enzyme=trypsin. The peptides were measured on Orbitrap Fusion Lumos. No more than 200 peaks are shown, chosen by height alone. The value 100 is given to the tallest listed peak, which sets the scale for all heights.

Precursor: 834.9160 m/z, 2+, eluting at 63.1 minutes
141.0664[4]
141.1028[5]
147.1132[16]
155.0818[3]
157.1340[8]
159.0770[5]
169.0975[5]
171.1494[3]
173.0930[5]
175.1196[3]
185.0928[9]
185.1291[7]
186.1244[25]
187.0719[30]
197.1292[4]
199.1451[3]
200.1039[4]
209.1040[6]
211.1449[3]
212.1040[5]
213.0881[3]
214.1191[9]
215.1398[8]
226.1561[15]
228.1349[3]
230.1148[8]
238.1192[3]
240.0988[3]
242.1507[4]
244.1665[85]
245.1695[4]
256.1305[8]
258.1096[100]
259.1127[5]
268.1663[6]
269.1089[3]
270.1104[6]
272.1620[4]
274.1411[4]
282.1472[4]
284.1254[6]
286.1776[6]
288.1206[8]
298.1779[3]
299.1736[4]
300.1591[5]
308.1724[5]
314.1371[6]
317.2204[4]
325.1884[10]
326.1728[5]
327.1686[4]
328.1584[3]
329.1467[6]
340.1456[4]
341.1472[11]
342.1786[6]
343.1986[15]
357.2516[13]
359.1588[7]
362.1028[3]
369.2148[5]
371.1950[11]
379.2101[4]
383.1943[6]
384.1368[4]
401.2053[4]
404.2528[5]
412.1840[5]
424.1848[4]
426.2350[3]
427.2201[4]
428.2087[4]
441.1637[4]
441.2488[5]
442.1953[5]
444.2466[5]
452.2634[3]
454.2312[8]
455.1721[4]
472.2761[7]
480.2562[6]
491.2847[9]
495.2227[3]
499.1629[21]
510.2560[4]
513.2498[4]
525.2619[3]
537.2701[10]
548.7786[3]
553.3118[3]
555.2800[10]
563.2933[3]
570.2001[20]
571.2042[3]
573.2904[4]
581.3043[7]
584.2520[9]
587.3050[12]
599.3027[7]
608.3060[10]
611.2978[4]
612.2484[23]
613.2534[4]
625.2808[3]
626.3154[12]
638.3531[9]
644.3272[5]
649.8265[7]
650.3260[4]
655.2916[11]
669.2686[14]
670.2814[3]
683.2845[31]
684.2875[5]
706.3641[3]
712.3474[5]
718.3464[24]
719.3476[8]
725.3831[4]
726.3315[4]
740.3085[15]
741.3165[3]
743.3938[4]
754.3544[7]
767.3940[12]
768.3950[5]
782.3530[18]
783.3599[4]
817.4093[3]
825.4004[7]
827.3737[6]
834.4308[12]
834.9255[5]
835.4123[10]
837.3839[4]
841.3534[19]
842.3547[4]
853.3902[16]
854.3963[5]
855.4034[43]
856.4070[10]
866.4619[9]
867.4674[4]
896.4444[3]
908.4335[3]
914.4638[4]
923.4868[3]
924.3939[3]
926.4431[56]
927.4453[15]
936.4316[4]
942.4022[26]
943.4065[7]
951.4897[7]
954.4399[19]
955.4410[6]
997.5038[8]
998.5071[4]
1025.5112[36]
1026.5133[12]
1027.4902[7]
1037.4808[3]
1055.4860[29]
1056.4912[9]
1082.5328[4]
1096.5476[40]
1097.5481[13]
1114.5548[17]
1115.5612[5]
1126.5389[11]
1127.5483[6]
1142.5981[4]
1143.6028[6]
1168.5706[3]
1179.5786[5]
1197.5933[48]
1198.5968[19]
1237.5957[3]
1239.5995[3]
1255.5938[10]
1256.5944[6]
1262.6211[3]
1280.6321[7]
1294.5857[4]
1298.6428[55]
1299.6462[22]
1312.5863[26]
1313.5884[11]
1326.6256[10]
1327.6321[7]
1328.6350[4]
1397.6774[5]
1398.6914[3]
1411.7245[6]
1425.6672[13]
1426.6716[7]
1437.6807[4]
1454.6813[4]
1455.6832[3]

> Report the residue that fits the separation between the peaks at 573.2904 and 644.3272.
Spacing 71.0368 -> alanine (A), residue mass 71.0371.

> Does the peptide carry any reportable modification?
None.

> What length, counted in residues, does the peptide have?
16 amino acid residues.

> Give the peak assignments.
m/z 147.11: y1 +K
m/z 244.17: y2 +P
m/z 357.25: y3 +L
m/z 472.28: y4 +D
m/z 587.31: y5 +D
m/z 718.35: y6 +M
m/z 855.40: y7 +H
m/z 926.44: y8 +A
m/z 1025.51: y9 +V
m/z 1096.55: y10 +A
m/z 548.78: y10 2+
m/z 1197.59: y11 +T
m/z 599.30: y11 2+
m/z 1298.64: y12 +T
m/z 649.83: y12 2+
m/z 1411.72: y13 +L
m/z 706.36: y13 2+
m/z 187.07: b2 +AD
m/z 258.11: b3 +A
m/z 371.20: b4 +L
m/z 573.29: b6 +TT
m/z 644.33: b7 +A
m/z 743.39: b8 +V
m/z 951.49: b10 +AH
m/z 1082.53: b11 +M
m/z 1312.59: b13 +DD
m/z 1425.67: b14 +L
m/z 226.16: y2-H2O
m/z 908.43: y8-H2O
m/z 1179.58: y11-H2O
m/z 1280.63: y12-H2O
m/z 240.10: b3-H2O
m/z 454.23: b5-H2O
m/z 555.28: b6-H2O
m/z 626.32: b7-H2O
m/z 725.38: b8-H2O
m/z 1294.59: b13-H2O
m/z 159.08: a2
m/z 230.11: a3
m/z 343.20: a4
m/z 1397.68: a14
m/z 155.08: int TA-H2O
m/z 157.13: int AL-CO
m/z 173.09: int TA
m/z 185.13: int AL
m/z 197.13: int LT-H2O
m/z 209.10: int AH
m/z 211.14: int LP
m/z 215.14: int LT
m/z 242.15: int AVA
m/z 256.13: int TTA-H2O
m/z 268.17: int ALT-H2O
m/z 269.11: int HM
m/z 272.16: int TAV
m/z 274.14: int TTA
m/z 286.18: int ALT
m/z 308.17: int VAH
m/z 326.17: int DLP
m/z 340.15: int AHM
m/z 362.10: int MDD
m/z 379.21: int AVAH
m/z 384.14: int HMD
m/z 401.21: int DALT
m/z 455.17: int AHMD
m/z 499.16: int HMDD
m/z 245.17: y2 iso1
m/z 259.11: b3 iso1
m/z 650.33: y12 2+ iso1
m/z 719.35: y6 iso1
m/z 856.41: y7 iso1
m/z 927.45: y8 iso1
m/z 1026.51: y9 iso1
m/z 1097.55: y10 iso1
m/z 1198.60: y11 iso1
m/z 1299.65: y12 iso1
m/z 1313.59: b13 iso1
m/z 1398.69: a14 iso1
m/z 1426.67: b14 iso1

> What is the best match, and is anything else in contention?
ADALTTAVAHMDDLPK 99%

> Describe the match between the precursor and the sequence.
Computed m/z 834.9167, giving -0.9 ppm error.

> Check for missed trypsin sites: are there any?
Count: 0.

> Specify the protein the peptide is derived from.
Hemoglobin subunit alpha-1 (LOC113933387, A0A6J2EUE2), residues 64 to 79.

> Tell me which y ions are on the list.
y1, y2, y3, y4, y5, y6, y7, y8, y9, y10, y11, y12 and y13.